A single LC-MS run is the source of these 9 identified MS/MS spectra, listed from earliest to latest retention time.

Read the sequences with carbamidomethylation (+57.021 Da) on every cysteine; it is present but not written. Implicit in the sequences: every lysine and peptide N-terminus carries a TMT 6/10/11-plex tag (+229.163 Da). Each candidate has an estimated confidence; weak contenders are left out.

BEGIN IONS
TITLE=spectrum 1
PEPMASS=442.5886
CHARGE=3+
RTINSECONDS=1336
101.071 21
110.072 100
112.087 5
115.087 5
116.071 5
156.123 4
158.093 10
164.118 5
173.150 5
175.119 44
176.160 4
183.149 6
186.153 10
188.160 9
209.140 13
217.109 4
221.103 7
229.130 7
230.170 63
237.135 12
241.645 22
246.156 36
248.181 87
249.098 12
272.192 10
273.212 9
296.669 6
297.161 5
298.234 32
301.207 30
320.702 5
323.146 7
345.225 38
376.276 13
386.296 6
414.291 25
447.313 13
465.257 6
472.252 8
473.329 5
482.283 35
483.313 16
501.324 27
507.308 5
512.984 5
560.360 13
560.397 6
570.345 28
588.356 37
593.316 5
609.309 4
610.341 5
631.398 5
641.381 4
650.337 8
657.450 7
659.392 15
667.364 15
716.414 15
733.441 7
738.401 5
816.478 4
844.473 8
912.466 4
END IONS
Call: ALSSAGQHVAR 99%
Peaks accounted for:
* 101.07 = imm Q
* 110.07 = imm H
* 112.09 = imm R-NH3
* 158.09 = y1-NH3
* 175.12 = y1
* 209.14 = internal HV-CO
* 229.13 = y2-NH3
* 230.17 = cleaved tag
* 237.14 = internal HV
* 241.65 = y4^2
* 246.16 = y2
* 273.21 = a1
* 297.16 = y5-NH3^2
* 301.21 = b1
* 323.15 = internal GQH
* 345.23 = y3
* 386.30 = a2
* 414.29 = b2
* 465.26 = y4-NH3
* 473.33 = a3
* 482.28 = y4
* 483.31 = b3-H2O
* 501.32 = b3
* 560.36 = a4
* 570.35 = b4-H2O
* 588.36 = b4
* 593.32 = y5-NH3
* 610.34 = y5
* 631.40 = a5
* 641.38 = b5-H2O
* 650.34 = y6-NH3
* 659.39 = b5
* 667.36 = y6
* 716.41 = b6
* 738.40 = y7
* 816.48 = a7
* 844.47 = b7
* 912.47 = y9

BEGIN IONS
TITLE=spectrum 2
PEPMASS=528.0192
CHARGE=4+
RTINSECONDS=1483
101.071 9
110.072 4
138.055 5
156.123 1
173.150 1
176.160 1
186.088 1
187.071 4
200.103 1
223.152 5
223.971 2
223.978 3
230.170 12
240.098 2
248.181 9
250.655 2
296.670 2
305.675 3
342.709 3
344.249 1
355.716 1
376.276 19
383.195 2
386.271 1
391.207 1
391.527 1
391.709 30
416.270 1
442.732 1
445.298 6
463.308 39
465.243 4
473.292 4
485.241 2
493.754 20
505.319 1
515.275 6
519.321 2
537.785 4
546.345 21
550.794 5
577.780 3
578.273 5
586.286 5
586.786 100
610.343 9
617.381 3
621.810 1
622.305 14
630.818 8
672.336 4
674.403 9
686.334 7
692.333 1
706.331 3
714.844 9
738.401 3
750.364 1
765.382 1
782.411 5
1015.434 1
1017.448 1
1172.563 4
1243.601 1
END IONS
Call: RHSGDFGADAQGAM(+15.99)SK 99%
Peaks accounted for:
* 101.07 = imm Q
* 110.07 = imm H
* 186.09 = internal QG
* 187.07 = internal AD
* 200.10 = internal AQ
* 223.15 = y2-H2O^2
* 230.17 = cleaved tag
* 296.67 = y3-H2O^2
* 305.68 = y3^2
* 376.28 = y1
* 383.20 = b5-NH3^2
* 386.27 = b1
* 391.53 = b9^3
* 391.71 = b5^2
* 445.30 = y2-H2O
* 463.31 = y2
* 465.24 = b6^2
* 485.24 = b7-NH3^2
* 493.75 = b7^2
* 505.32 = b2-H2O
* 546.35 = y3-CH4SO
* 577.78 = b9-H2O^2
* 578.27 = b9-NH3^2
* 586.79 = b9^2
* 610.34 = y3
* 617.38 = y4-CH4SO
* 622.31 = b10^2
* 674.40 = y5-CH4SO
* 686.33 = b11^2
* 706.33 = b12-NH3^2
* 714.84 = b12^2
* 738.40 = y5
* 750.36 = b13^2
* 765.38 = b5-NH3
* 782.41 = b5
* 1172.56 = b9
* 1243.60 = b10

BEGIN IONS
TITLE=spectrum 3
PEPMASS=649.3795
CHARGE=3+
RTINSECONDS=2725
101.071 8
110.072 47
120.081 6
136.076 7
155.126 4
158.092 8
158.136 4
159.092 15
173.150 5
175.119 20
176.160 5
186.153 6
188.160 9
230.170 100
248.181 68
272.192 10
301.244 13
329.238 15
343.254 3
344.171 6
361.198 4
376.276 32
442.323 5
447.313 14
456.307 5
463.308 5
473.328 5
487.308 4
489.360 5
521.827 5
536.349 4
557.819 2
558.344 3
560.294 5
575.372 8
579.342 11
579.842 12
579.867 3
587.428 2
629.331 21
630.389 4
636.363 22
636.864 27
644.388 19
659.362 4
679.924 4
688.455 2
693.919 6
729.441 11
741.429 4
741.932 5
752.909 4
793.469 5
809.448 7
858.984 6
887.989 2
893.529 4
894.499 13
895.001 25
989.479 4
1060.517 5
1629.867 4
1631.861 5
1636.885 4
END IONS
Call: VLSKANSEVAQWR 99%
Peaks accounted for:
* 101.07 = imm Q
* 158.09 = y1-NH3
* 159.09 = imm W
* 175.12 = y1
* 230.17 = cleaved tag
* 301.24 = a1
* 329.24 = b1
* 344.17 = y2-NH3
* 361.20 = y2
* 442.32 = b2
* 536.35 = b6^2
* 560.29 = y4
* 579.87 = b7^2
* 644.39 = b8^2
* 659.36 = y5
* 693.92 = b9^2
* 729.44 = b10^2
* 752.91 = y11^2
* 793.47 = b11^2
* 809.45 = y12^2
* 989.48 = y8
* 1060.52 = y9

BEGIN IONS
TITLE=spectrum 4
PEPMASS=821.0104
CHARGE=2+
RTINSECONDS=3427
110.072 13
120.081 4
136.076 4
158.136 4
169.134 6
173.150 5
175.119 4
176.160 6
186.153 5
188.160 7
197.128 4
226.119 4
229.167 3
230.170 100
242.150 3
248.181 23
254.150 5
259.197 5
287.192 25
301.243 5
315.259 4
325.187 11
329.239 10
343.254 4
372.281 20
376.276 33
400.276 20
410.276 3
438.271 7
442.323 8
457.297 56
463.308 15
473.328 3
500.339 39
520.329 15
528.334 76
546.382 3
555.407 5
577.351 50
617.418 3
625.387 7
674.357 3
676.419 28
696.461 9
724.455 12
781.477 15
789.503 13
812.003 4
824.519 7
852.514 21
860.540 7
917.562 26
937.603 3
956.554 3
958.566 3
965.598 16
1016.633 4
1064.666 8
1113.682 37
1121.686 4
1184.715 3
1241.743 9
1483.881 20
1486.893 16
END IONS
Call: GLGAPVGALVGGSK 99%
Peaks accounted for:
* 169.13 = internal PV-CO
* 197.13 = internal PV
* 226.12 = internal GAP
* 230.17 = cleaved tag
* 242.15 = internal LGA
* 254.15 = internal PVG
* 259.20 = a1
* 287.19 = b1
* 325.19 = internal GAPV
* 372.28 = a2
* 376.28 = y1
* 400.28 = b2
* 438.27 = internal PVGAL
* 457.30 = b3
* 463.31 = y2
* 500.34 = a4
* 520.33 = y3
* 528.33 = b4
* 577.35 = y4
* 625.39 = b5
* 676.42 = y5
* 696.46 = a6
* 724.46 = b6
* 781.48 = b7
* 789.50 = y6
* 812.00 = p-H2O^2
* 824.52 = a8
* 852.51 = b8
* 860.54 = y7
* 917.56 = y8
* 937.60 = a9
* 965.60 = b9
* 1016.63 = y9
* 1064.67 = b10
* 1113.68 = y10
* 1121.69 = b11
* 1184.72 = y11
* 1241.74 = y12

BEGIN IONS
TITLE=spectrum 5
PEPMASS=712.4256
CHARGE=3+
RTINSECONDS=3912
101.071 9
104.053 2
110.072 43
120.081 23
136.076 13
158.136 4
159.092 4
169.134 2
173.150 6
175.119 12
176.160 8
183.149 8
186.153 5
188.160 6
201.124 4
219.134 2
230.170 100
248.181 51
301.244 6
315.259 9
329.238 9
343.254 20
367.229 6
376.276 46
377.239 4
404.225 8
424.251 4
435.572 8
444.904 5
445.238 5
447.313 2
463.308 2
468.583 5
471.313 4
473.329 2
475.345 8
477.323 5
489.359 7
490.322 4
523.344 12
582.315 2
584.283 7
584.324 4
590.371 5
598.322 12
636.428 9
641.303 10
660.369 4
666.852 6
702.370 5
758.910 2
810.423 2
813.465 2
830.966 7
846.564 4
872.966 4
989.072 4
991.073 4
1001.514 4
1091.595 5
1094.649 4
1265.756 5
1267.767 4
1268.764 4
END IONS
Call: FIPRENGIYLIDVK 90%
Peaks accounted for:
* 120.08 = imm F
* 136.08 = imm Y
* 230.17 = cleaved tag
* 376.28 = y1
* 377.24 = b1
* 475.35 = y2
* 490.32 = b2
* 590.37 = y3
* 660.37 = b9^2
* 830.97 = b12^2

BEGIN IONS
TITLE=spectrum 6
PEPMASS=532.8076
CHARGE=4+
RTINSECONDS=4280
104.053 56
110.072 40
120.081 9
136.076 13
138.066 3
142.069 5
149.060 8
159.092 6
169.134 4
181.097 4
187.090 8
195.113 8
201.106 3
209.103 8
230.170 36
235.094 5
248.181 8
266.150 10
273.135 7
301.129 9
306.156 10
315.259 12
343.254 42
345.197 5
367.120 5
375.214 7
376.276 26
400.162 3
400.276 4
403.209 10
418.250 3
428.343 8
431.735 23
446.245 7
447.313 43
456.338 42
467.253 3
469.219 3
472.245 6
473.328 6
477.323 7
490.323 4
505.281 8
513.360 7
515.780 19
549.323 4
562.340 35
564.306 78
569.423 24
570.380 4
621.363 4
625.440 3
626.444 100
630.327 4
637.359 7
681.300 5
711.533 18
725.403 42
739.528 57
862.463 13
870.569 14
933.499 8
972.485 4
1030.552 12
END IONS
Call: LILGLMMPPAHYDAK 99%
Peaks accounted for:
* 104.05 = imm M
* 110.07 = imm H
* 136.08 = imm Y
* 195.11 = internal PP
* 209.10 = internal AH
* 230.17 = cleaved tag
* 266.15 = internal PPA
* 273.14 = internal HY-CO
* 301.13 = internal HY
* 306.16 = internal PAH
* 315.26 = a1
* 343.25 = b1
* 376.28 = y1
* 403.21 = internal PPAH
* 428.34 = a2
* 431.74 = y5^2
* 447.31 = y2
* 456.34 = b2
* 467.25 = y6^2
* 469.22 = internal PAHY
* 515.78 = y7^2
* 562.34 = y3
* 564.31 = y8^2
* 569.42 = b3
* 626.44 = b4
* 681.30 = internal PPAHYD
* 711.53 = a5
* 725.40 = y4
* 739.53 = b5
* 862.46 = y5
* 870.57 = b6
* 933.50 = y6
* 1030.55 = y7

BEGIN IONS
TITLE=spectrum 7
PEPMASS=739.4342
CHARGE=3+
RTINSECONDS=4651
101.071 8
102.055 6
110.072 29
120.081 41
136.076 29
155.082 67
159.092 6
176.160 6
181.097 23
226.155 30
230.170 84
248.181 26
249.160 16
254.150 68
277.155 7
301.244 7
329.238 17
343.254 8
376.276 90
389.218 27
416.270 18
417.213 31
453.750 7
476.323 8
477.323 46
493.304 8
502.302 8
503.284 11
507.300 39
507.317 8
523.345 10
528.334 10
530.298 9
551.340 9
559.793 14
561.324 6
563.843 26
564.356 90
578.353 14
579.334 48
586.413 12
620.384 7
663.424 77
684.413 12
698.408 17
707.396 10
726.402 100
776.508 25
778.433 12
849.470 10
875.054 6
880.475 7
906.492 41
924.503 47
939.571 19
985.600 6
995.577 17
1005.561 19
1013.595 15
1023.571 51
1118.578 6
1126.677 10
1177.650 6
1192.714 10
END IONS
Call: RVAGAVTELIQAAEAMK 98%
Peaks accounted for:
* 101.07 = imm Q
* 102.06 = imm E
* 230.17 = cleaved tag
* 376.28 = y1
* 507.30 = b8^2
* 507.32 = y2
* 561.32 = y3-NH3
* 563.84 = b9^2
* 578.35 = y3
* 620.38 = b10^2
* 684.41 = b11^2
* 707.40 = y4
* 778.43 = y5
* 849.47 = y6
* 985.60 = a8
* 995.58 = b8-H2O
* 1013.60 = b8
* 1126.68 = b9
Probably mixed in: VSYFPTVPGVYIVSTK (3+), giving b2 416.27, y2 477.32, y3 564.36, b3 579.33, y4 663.42, b4 726.40, y5 776.51, b6 924.50, y6 939.57, b7 1023.57, b9 1177.65, y9 1192.71

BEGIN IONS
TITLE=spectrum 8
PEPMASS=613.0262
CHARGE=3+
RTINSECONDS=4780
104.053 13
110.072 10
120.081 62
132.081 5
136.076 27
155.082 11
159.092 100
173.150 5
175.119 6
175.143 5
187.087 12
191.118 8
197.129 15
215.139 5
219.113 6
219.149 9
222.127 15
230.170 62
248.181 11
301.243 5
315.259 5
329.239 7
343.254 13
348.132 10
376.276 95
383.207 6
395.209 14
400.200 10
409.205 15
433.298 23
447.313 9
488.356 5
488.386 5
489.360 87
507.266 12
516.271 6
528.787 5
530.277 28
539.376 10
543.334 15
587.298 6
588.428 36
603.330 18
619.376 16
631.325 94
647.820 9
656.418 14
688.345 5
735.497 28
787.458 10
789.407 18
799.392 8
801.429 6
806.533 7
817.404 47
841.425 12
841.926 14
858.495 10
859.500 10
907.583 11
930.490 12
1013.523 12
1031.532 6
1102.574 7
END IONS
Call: EGNTWLTAFVLK 99%
Peaks accounted for:
* 120.08 = imm F
* 159.09 = imm W
* 191.12 = internal AF-CO
* 197.13 = internal LT-H2O
* 215.14 = internal LT
* 219.11 = internal AF
* 230.17 = cleaved tag
* 376.28 = y1
* 489.36 = y2
* 530.28 = b3
* 588.43 = y3
* 603.33 = a4
* 631.33 = b4
* 735.50 = y4
* 789.41 = a5
* 799.39 = b5-H2O
* 806.53 = y5
* 817.40 = b5
* 907.58 = y6
* 930.49 = b6
* 1013.52 = b7-H2O
* 1031.53 = b7
* 1102.57 = b8

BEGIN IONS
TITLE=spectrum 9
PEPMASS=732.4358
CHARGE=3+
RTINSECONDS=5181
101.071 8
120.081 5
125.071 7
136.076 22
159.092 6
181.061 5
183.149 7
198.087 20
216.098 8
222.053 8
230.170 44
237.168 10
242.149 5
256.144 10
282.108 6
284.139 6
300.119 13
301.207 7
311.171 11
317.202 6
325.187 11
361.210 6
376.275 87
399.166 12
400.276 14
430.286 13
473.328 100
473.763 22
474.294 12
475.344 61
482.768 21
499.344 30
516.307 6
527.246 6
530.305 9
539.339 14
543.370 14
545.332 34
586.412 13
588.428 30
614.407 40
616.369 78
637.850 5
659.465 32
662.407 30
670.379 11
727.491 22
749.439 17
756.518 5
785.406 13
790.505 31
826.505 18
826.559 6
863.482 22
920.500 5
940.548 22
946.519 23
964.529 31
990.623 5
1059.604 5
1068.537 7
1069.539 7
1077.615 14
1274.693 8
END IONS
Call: AVVYSNTIQSIMAIVK 99%
Peaks accounted for:
* 101.07 = imm Q
* 136.08 = imm Y
* 230.17 = cleaved tag
* 301.21 = b1
* 376.28 = y1
* 400.28 = b2
* 475.34 = y2
* 499.34 = b3
* 588.43 = y3
* 659.47 = y4
* 662.41 = b4
* 749.44 = b5
* 790.51 = y5
* 863.48 = b6
* 946.52 = b7-H2O
* 964.53 = b7
* 990.62 = y7
* 1059.60 = b8-H2O
* 1077.62 = b8
* 1274.69 = b10-H2O

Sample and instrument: organism=Mus musculus. Left ventricles homogenized and sonicated, trypsin digested, TMT 10-plex labelled, high-pH reversed-phase fractionated; nanoLC on Easy-nLC, 120 min gradient, Q-Exactive HF DDA top 15. Recorded for this sample: strain: C57BL/6J; material: heart left ventricle. Digestion: trypsin. The data were collected using HCD fragmentation.